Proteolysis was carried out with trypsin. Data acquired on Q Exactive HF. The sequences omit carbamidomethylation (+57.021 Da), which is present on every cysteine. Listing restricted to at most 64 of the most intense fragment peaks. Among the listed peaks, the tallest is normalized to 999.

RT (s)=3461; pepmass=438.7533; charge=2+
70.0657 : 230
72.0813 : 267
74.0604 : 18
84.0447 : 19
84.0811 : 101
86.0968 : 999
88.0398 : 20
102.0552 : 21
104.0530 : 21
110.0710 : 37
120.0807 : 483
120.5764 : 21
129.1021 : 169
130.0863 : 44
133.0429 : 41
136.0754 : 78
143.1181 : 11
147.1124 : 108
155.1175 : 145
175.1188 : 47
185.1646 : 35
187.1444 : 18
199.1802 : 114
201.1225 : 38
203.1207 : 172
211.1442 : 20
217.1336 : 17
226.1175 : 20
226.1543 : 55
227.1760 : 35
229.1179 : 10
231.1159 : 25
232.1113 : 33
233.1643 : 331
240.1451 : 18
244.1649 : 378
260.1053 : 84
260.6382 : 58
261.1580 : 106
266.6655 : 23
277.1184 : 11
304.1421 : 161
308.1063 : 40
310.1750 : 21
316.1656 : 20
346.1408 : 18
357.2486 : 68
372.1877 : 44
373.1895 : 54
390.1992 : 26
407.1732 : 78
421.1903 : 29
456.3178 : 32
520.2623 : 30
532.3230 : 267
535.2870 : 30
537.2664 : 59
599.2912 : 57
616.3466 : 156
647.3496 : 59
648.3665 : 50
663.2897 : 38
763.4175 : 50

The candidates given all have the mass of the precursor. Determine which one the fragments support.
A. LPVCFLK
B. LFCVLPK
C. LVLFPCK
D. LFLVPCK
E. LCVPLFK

Candidate B, LFCVLPK. Count of matched b and y ions: 3 for A, 9 for B, 2 for C, 4 for D and 3 for E.

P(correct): 0.99
Interpreted peaks: 86.0968 is immonium L/I, 120.0807 is immonium F, 244.1649 is y2, 233.1643 is a2, 72.0813 is immonium V, 70.0657 is immonium P, 129.1021 is y1-H2O, 616.3466 is y5, 147.1124 is y1, 261.1580 is b2, 84.0811 is immonium K-NH3, 260.1053 is internal-CV, 407.1732 is internal-FCV, 357.2486 is y3, 226.1543 is y2-H2O, 373.1895 is internal-CVL, 763.4175 is y6, 130.0863 is y1-NH3, 133.0429 is immonium C(cam), 308.1063 is internal-FC, 232.1113 is internal-CV-CO, 456.3178 is y4, 520.2623 is b4, 421.1903 is b3, 211.1442 is internal-LP